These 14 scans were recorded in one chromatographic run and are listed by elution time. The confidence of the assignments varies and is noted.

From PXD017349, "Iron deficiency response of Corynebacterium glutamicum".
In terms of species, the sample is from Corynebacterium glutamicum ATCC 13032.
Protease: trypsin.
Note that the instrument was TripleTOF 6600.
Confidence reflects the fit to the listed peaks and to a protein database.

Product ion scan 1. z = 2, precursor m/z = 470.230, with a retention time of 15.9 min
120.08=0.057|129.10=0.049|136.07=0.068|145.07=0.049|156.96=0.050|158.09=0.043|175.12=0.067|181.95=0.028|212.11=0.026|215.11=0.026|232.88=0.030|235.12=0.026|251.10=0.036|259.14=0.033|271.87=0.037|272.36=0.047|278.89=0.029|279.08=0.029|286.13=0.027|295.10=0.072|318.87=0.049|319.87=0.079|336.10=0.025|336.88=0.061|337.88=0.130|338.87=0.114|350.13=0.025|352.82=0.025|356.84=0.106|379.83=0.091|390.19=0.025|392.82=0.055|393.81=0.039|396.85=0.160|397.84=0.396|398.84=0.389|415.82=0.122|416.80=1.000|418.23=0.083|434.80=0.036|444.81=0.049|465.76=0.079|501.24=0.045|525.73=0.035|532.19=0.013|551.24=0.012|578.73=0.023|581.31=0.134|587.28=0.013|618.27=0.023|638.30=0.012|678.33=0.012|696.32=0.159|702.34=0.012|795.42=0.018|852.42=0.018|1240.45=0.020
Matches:
1) SGVDYAATR - fairly high
Modifications: none
Matched intensity: 14%
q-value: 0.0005
Protein: Predicted iron-dependent peroxidase (Cgl1672, Q8NPY9)
Residues whose order the peaks leave open: G2-V3, A6-T8
Fragment ions:
696.32 y6
581.31 y5
418.23 y4
136.07 Imm-Y
175.12 y1
158.09 y1-NH3
259.14 y2-NH3
852.42 y8
678.33 y6-H2O

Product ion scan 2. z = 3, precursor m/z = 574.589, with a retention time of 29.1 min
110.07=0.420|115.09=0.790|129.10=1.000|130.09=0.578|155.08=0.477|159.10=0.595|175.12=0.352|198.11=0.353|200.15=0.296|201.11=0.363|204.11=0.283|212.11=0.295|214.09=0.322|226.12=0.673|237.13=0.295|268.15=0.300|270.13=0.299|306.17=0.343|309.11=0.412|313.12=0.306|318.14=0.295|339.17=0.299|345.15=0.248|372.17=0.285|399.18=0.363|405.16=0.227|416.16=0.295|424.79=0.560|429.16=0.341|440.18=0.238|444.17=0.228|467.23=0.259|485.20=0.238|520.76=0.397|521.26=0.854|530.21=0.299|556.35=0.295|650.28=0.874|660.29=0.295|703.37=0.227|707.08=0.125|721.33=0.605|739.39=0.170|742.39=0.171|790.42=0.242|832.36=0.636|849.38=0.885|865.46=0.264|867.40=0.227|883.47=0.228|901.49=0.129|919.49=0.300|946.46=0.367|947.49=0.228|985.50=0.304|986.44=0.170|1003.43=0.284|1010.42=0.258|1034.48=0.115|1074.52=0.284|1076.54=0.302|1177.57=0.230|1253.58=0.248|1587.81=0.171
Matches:
1) VSGSMADAGPQAESQMR - fairly high
Modifications: none
Matched intensity: 25%
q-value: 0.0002
Protein: 3-oxoacyl-(Acyl-carrier-protein) synthase (Cgl2495, Q8NMS0)
Residues whose order the peaks leave open: V1-D7, A8-G9, S14-M16
Fragment ions:
849.38 y7
650.28 y5
521.26 y4
226.12 b3-H2O
832.36 y7-NH3
721.33 y6
946.46 y8
175.12 y1
1074.52 y10
986.44 y9-NH3

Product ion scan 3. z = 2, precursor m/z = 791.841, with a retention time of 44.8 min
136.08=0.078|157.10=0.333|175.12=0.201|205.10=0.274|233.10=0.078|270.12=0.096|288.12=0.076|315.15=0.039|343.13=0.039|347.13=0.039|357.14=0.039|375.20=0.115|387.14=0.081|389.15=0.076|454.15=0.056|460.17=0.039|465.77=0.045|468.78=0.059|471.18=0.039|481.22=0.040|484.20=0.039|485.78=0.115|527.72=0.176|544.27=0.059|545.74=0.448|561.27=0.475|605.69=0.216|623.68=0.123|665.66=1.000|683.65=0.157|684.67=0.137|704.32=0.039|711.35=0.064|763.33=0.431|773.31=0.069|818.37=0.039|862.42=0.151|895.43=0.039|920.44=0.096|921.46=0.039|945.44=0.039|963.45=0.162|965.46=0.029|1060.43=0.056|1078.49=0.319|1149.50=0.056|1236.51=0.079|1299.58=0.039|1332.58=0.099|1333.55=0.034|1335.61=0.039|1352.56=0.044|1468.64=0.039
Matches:
1) TMNSADTVSDWAER - high
Modifications: none
Matched intensity: 34%
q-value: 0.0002
Protein: Tyrosine--tRNA ligase (tyrS, Q8NQM8)
Residues whose order the peaks leave open: T1-S4, T7-V8, S9-D10, A12-E13
Fragment ions:
561.27 y4
763.33 y6
1078.49 y9
205.10 a2
175.12 y1
963.45 y8
375.20 y3
1332.58 y12-H2O
288.12 internal ADT
1149.50 y10
945.44 y8-H2O
1333.55 y12-NH3

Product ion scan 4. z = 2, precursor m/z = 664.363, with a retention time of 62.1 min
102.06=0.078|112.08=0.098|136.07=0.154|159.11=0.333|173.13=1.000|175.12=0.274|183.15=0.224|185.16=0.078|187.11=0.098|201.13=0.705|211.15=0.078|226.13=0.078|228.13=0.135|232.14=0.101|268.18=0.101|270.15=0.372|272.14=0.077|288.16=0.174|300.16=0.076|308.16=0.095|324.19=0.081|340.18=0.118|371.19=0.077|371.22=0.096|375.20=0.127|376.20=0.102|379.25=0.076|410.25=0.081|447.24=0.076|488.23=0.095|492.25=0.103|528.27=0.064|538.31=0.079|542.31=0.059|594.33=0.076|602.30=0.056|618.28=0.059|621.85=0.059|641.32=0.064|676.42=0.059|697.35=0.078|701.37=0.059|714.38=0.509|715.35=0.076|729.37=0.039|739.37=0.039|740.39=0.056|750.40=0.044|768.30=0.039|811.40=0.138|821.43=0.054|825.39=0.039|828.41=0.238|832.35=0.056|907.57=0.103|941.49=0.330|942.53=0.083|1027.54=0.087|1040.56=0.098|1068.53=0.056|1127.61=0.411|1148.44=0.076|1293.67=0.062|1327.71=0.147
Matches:
1) TVSVLNPLEAER - high
Modifications: none
Matched intensity: 51%
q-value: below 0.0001
Protein: Phenylalanine--tRNA ligase beta subunit (pheT, Q8NQN6)
Residues whose order the peaks leave open: T1-V2, P7-E9, A10-E11
Fragment ions:
173.13 a2
201.13 b2
714.38 y6
1127.61 y10
941.49 y8
175.12 y1
828.41 y7
183.15 internal PL-CO
288.16 b3
811.40 y7-NH3
228.13 internal LN
375.20 y3
1040.56 y9
211.15 internal PL
697.35 y6-NH3

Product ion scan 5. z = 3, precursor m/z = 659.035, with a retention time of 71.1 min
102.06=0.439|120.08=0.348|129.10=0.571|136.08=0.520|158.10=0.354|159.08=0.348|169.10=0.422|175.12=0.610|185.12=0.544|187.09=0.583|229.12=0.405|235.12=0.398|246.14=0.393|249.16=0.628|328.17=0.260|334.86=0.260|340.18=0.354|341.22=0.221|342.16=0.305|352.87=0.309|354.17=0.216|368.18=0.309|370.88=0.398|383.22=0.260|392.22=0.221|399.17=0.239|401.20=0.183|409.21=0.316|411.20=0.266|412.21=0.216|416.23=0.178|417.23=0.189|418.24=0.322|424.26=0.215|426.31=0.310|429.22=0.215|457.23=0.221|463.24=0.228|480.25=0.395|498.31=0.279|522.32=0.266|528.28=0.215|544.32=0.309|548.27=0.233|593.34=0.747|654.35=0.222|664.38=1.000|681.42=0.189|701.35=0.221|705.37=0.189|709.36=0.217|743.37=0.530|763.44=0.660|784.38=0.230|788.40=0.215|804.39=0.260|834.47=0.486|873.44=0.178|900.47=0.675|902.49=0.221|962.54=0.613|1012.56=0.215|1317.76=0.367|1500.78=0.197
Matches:
1) KALITGGDSGIGAAVAIAYAR - fairly high
Modifications: none
Matched intensity: 27%
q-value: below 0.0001
Protein: Dehydrogenases with different specificities (Related to short-chain alcohol dehydrogenases) (Cgl2134, Q8NNQ4)
Residues whose order the peaks leave open: K1-I4, T5-G10, G12-A13, A18-A20
Fragment ions:
664.38 y6
593.34 y5
900.47 b10
763.44 y7
962.54 y10
175.12 y1
136.08 Imm-Y
834.47 y8
480.25 y4
426.31 b4

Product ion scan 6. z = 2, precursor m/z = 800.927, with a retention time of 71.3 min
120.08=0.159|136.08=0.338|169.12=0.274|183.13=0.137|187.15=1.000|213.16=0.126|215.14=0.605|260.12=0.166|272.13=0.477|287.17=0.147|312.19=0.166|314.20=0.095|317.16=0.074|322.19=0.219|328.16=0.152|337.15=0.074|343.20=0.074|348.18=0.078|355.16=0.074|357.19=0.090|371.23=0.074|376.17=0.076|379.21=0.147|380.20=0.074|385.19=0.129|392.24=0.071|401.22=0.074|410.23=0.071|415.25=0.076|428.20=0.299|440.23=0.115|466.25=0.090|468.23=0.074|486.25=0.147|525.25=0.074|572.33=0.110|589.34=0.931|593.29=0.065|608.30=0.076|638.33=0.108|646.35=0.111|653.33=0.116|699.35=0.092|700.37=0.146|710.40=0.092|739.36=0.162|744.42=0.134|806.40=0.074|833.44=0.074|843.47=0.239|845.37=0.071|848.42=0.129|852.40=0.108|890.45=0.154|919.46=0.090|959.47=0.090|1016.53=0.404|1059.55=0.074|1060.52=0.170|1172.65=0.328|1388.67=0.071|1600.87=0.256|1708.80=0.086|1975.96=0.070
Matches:
1) TLVGDVPAMQPITMK - high
Modifications: none
Matched intensity: 40%
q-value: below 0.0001
Protein: Phenylalanine--tRNA ligase beta subunit (pheT, Q8NQN6)
Residues whose order the peaks leave open: T1-L2, V3-G4, M9-Q10, P11-I12, T13-K15
Fragment ions:
187.15 a2
589.34 y5
215.14 b2
272.13 internal VGD
1016.53 y9
379.21 y3
486.25 b5
700.37 y6-NH3
848.42 y7
638.33 internal PAMQPI
919.46 y8
371.23 b4
525.25 internal PAMQP

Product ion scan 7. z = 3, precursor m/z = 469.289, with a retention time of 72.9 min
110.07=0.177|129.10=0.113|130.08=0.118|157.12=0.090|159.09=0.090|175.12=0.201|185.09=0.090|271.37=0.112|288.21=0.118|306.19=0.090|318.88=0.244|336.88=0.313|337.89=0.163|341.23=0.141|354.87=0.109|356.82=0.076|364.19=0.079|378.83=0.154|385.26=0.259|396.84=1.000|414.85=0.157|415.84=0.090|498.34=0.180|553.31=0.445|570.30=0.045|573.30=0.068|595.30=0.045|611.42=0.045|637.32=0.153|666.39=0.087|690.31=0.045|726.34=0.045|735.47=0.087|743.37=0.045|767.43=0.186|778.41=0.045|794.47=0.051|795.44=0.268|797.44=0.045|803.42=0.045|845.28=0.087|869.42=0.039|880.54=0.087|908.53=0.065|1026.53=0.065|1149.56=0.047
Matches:
1) AIRPDLEILPLR - high
Modifications: none
Matched intensity: 26%
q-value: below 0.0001
Protein: Porphobilinogen deaminase (hemC, Q8NT90)
Residues whose order the peaks leave open: A1-R3, P4-D5, L6-E7, P10-L11
Fragment ions:
553.31 b5
795.44 b7
385.26 y3
175.12 y1
498.34 y4
341.23 b3
908.53 b8
611.42 y5
778.41 b7-NH3

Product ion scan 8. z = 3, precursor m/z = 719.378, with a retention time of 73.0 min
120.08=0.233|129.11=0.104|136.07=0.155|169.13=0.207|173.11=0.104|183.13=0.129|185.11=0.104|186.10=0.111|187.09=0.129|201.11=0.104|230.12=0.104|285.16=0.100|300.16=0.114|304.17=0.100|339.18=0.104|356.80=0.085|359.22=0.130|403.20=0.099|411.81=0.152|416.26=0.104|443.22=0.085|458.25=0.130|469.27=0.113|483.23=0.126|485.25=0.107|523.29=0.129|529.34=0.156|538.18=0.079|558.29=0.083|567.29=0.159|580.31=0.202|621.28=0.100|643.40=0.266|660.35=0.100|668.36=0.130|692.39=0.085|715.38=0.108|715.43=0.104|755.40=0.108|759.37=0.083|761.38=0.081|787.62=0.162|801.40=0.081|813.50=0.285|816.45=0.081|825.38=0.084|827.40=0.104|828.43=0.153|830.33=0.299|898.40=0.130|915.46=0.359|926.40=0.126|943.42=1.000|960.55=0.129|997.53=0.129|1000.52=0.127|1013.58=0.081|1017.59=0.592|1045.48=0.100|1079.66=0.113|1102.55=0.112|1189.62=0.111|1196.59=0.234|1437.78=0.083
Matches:
1) LSGQDRDGNPVGFVANGLLAR - fairly high
Modifications: none
Matched intensity: 26%
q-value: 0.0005
Protein: Peptide deformylase 1 (def1, Q8NQ46)
Residues whose order the peaks leave open: L1-N9, P10-V11, V14-N16, G17-R21
Fragment ions:
943.42 b9
1017.59 y10
813.50 y8
120.08 Imm-F
529.34 y5
960.55 y9
926.40 b9-NH3

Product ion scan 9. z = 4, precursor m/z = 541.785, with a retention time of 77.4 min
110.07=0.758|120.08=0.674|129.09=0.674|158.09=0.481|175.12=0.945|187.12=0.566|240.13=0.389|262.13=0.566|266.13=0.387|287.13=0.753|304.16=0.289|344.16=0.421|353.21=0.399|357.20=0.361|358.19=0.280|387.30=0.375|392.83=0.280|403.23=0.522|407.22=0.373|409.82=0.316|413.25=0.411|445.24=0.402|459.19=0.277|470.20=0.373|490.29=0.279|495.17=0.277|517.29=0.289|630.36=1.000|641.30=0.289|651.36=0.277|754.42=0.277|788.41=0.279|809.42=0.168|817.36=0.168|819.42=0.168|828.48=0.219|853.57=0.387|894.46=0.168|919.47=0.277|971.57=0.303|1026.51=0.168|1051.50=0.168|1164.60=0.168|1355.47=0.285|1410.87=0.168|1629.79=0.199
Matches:
1) MPTASNALHQLEQLNLVER - fairly high
Modifications: none
Matched intensity: 32%
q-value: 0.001
Protein: Transcriptional regulators (Cgl2988, Q8NLF4)
Residues whose order the peaks leave open: M1-Q10, E12-L14, N15-L16
Fragment ions:
630.36 y5
175.12 y1
110.07 Imm-H
287.13 y2-NH3
403.23 y3
158.09 y1-NH3
470.20 b5-H2O
304.16 y2
1051.50 b10
1164.60 b11

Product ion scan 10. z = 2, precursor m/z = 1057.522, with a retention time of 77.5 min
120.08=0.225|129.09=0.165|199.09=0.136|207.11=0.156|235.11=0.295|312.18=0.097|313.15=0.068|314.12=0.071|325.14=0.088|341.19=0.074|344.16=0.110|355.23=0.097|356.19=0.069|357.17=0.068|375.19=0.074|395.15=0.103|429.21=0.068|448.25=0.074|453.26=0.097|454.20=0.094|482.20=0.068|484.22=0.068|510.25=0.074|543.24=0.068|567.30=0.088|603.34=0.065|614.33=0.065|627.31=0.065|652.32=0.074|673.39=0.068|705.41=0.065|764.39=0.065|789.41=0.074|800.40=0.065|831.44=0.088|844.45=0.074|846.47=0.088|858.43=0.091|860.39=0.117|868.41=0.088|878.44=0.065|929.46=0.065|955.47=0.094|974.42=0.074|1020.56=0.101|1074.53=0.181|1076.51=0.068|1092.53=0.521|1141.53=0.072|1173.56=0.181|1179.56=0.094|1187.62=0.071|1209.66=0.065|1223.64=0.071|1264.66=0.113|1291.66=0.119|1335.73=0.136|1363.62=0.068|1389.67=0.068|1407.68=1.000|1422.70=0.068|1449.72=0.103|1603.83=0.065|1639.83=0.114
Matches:
1) AYVTLREGSDSIDIFNGSVA - low
Fragment ions:
1407.68 b13
1092.53 b10
120.08 Imm-F
1074.53 b10-H2O
207.11 a2
1179.56 b11
429.21 y5-H2O
1389.67 b13-H2O

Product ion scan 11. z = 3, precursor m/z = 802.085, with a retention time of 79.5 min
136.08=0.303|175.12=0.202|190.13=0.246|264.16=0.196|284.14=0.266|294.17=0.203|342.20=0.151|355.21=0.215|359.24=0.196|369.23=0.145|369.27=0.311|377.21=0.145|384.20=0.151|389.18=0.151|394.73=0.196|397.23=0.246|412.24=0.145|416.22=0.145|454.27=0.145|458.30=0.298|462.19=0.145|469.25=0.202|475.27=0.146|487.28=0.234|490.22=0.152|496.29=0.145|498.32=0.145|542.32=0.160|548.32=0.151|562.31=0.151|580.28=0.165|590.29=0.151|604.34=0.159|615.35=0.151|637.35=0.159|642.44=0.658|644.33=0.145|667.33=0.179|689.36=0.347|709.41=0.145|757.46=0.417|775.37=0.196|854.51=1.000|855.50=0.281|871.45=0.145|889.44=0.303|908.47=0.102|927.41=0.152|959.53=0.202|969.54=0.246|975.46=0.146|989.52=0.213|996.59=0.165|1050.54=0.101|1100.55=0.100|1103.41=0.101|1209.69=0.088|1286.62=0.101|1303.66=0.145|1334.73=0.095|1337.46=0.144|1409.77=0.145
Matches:
1) KAFDQVAEIVNGYDPDAIVLAR - fairly high
Modifications: none
Matched intensity: 32%
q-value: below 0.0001
Protein: Formyltetrahydrofolate deformylase (purU, Q8NTC5)
Residues whose order the peaks leave open: K1-Q5, A7-E8, I9-V10, N11-Y13, A17-V19, L20-A21
Fragment ions:
854.51 y8
642.44 y6
757.46 y7
689.36 b6
889.44 b8
969.54 y9
175.12 y1
359.24 y3
342.20 internal EIV
590.29 b5
871.45 b8-H2O
1303.66 y12
1286.62 y12-NH3

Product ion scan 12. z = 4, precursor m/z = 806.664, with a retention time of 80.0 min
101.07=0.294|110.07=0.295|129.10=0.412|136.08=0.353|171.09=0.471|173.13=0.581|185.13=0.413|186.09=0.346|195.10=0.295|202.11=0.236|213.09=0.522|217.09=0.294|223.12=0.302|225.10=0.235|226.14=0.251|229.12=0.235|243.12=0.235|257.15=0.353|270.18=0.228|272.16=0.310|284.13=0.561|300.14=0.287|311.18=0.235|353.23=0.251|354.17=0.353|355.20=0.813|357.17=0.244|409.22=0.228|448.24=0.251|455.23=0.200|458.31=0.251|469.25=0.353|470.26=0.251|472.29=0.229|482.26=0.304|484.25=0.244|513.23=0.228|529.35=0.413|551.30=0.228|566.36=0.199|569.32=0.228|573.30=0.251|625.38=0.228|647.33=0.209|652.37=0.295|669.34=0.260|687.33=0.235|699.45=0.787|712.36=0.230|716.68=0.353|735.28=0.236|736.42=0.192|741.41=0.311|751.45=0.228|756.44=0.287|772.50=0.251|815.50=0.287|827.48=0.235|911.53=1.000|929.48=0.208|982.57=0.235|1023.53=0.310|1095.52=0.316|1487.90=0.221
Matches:
1) GGGQVTVTVDTLEGAVHSGQYGGAAPDAVAALVR - low
Fragment ions:
911.53 y9
699.45 y7
529.35 y5
136.08 Imm-Y
110.07 Imm-H
101.07 Imm-Q
300.14 b4
458.31 y4
982.57 y10

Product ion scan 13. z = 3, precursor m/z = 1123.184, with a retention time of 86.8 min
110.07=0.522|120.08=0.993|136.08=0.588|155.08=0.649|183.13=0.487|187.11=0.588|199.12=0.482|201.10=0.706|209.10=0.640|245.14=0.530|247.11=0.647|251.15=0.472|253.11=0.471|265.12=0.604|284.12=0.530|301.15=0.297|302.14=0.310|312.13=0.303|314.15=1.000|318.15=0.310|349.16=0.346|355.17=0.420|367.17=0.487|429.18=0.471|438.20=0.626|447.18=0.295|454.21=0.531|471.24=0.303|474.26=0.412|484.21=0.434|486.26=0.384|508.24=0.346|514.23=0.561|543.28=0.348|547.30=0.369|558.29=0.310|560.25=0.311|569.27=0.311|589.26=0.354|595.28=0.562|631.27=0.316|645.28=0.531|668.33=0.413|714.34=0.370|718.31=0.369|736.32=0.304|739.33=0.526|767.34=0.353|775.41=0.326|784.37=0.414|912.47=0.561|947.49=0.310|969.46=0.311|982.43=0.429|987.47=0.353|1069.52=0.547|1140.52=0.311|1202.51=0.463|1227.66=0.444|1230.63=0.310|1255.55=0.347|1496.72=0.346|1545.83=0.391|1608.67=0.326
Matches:
1) EYATLGDSLHDAAQAYIADIHAGTFPGEAESF - low
Fragment ions:
120.08 Imm-F
265.12 a2
136.08 Imm-Y
739.33 y14²⁺
110.07 Imm-H
1202.51 b11
718.31 y7-H2O
1255.55 b12-H2O
736.32 y7
447.18 b4-H2O

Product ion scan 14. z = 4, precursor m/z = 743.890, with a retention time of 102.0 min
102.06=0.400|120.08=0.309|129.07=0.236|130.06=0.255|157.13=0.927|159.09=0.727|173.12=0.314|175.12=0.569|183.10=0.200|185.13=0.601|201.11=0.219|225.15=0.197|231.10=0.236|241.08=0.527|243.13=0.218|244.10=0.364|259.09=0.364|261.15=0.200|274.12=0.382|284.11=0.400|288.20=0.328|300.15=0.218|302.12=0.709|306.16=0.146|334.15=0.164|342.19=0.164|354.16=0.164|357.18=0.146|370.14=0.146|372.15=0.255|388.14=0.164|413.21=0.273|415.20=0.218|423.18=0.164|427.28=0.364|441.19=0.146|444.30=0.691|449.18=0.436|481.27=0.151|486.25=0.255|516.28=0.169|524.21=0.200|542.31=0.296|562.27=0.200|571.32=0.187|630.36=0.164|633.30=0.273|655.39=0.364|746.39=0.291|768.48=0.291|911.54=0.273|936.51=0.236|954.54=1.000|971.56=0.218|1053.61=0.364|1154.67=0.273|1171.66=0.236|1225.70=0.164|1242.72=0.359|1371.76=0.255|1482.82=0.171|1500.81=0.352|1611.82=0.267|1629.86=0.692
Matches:
1) ALIDWFLNEQIEEEATVGEIIDRLR - fairly high
Modifications: none
Matched intensity: 68%
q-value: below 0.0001
Protein: Ferritin (Cgl2526, Q8NMP2)
Residues whose order the peaks leave open: A1-L2, I3-F6, L7-I11, A15-V17, G18-D22
Fragment ions:
954.54 y8-NH3
157.13 a2
159.09 Imm-W
302.12 internal DW
1629.86 y14
444.30 y3
185.13 b2
175.12 y1
241.08 internal EE-H2O
449.18 internal DWF
102.06 Imm-E
274.12 internal DW-CO
427.28 y3-NH3
259.09 internal EE
655.39 y5-NH3
1053.61 y9-NH3
1242.72 y11
1500.81 y13
288.20 y2
120.08 Imm-F
542.31 y4-NH3
746.39 b6
768.48 y6-NH3
1154.67 y10-NH3
1611.82 y14-H2O
1371.76 y12
372.15 internal NEQ
231.10 internal EE-CO
971.56 y8
562.27 internal IDWF
1482.82 y13-H2O
1225.70 y11-NH3
334.15 internal WF
306.16 internal WF-CO
357.18 internal LNE